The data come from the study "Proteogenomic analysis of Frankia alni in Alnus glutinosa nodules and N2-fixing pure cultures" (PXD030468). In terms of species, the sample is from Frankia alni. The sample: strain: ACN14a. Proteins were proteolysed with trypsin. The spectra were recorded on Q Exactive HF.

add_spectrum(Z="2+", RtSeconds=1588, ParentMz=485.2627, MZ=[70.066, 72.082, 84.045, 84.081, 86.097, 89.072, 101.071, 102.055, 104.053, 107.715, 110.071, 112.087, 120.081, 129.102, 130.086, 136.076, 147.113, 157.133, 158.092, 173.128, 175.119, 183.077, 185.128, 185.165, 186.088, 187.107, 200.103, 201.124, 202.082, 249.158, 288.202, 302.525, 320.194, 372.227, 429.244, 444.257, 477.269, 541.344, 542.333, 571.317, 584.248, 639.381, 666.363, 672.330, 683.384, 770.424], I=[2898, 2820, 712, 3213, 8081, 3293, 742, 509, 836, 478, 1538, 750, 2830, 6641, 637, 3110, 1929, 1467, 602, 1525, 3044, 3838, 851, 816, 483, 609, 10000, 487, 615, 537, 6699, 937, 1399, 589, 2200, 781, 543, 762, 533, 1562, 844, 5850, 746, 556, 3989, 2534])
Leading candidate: AQMPLGPAGK
Probability correct: 0.99
Modified residues: none
Calculated mass: 968.5113 Da
Species: Frankia alni
Neutral mass: 968.511 Da
Fragment matches:
  70.07 Imm-P
  84.05 Imm-Q-NH3
  84.08 Imm-K-NH3
  86.10 Imm-L/I
  101.07 Imm-Q
  104.05 Imm-M
  129.10 y1-H2O
  130.09 y1-NH3
  147.11 y1
  183.08 b2-NH3
  187.11 y2-NH3
  200.10 b2
  320.19 y7(2+)
  372.23 y4
  429.24 y5
  542.33 y6
  639.38 y7
  770.42 y8